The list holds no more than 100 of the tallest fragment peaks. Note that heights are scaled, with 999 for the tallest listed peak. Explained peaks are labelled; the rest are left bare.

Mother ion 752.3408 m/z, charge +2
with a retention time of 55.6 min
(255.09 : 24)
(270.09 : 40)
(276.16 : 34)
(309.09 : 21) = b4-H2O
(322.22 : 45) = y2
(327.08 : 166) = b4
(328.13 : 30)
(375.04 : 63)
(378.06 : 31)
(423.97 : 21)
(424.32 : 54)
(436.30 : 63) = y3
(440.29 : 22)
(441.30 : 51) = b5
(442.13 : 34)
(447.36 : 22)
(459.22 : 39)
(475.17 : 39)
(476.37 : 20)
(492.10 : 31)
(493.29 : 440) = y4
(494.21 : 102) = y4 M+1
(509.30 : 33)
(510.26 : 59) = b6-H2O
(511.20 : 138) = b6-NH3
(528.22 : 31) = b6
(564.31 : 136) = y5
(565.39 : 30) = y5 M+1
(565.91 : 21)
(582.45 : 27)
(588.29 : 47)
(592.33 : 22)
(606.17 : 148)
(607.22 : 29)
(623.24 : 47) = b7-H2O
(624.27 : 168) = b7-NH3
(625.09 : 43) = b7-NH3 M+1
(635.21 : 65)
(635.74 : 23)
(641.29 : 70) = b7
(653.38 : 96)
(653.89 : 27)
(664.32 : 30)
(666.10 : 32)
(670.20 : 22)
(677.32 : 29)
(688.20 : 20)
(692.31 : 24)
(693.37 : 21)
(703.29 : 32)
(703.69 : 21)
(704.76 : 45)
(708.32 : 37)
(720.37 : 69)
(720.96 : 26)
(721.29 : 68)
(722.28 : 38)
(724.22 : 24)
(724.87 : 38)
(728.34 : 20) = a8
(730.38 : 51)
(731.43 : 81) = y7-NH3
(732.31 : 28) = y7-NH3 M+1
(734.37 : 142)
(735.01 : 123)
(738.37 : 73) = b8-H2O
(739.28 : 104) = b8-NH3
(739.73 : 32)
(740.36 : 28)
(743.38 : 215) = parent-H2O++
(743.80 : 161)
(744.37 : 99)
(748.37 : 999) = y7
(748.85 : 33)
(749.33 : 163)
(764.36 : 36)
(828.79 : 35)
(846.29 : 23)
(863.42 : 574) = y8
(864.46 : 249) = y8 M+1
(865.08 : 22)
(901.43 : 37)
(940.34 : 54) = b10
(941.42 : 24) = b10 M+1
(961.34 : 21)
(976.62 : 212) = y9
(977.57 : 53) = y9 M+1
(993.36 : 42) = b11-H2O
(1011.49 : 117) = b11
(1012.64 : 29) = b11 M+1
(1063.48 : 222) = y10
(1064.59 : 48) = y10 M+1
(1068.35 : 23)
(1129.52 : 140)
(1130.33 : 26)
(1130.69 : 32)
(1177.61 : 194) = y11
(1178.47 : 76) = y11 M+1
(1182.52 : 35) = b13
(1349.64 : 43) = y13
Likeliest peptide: GPGDNSLDP(ox)AAGNFR
Est. probability: 90%
Chemical formula: C62H94N20O24 | Calculated monoisotopic mass: 1502.6750 Da | Share of listed intensity explained: 64% | Bond coverage: 10 of 14 | Protein: AAA+ ATPase domain-containing protein (AB1Y20_006313, A0AB34J2D3) | Protein positions: 48-62 | Measured neutral mass: 1502.667 Da | Order not shown by the fragments: G1-P2, G3-D4, P9-A10, F14-R15

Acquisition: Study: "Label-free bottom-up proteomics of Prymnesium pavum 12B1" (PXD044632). Taxonomy: Prymnesium parvum. Sample details: strain: 12B1; material: lyophilized cell pellet; extract: tryptic peptides (urea/SDS lysate). Digestion: trypsin. Acquired on Orbitrap Fusion with CID. Low-resolution MS/MS; allow 0.5 m/z on fragment masses.